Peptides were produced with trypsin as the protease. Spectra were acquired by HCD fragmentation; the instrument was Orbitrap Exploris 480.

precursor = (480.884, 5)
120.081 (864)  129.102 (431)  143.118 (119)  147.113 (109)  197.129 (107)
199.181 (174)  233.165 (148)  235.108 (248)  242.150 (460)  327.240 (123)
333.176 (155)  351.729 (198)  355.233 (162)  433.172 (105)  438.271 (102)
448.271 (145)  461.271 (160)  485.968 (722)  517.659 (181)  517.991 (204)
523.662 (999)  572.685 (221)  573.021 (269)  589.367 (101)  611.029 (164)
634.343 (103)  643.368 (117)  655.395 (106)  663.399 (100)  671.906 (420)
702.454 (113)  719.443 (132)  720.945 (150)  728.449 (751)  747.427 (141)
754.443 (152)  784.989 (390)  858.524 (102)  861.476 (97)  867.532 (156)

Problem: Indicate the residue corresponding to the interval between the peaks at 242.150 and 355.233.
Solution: Spacing 113.083 -> leucine or isoleucine (L/I), residue mass 113.084.

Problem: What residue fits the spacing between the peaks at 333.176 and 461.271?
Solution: Delta = 128.095; match: lysine (K) (residue mass 128.095).

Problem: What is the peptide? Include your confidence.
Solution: AGLLTNDFLLLRELELKKGEK [99%]

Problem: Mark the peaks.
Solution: 120.081 is imm. F | 129.102 is y1-18 | 147.113 is y1 | 197.129 is y5(3+) | 242.150 is b3 | 327.240 is a4 | 333.176 is y3 | 351.729 is y6(2+) | 355.233 is b4 | 438.271 is b5-18 | 448.271 is y11(3+) | 461.271 is y4 | 485.968 is y12(3+) | 523.662 is y13(3+) | 572.685 is y14(3+) | 573.021 is y14(3+) iso1 | 589.367 is y5 | 611.029 is y15(3+) | 663.399 is y11-17(2+) | 671.906 is y11(2+) | 702.454 is y6 | 719.443 is y12-18(2+) | 728.449 is y12(2+) | 784.989 is y13(2+) | 858.524 is y14(2+)

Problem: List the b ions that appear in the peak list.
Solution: b3 and b4.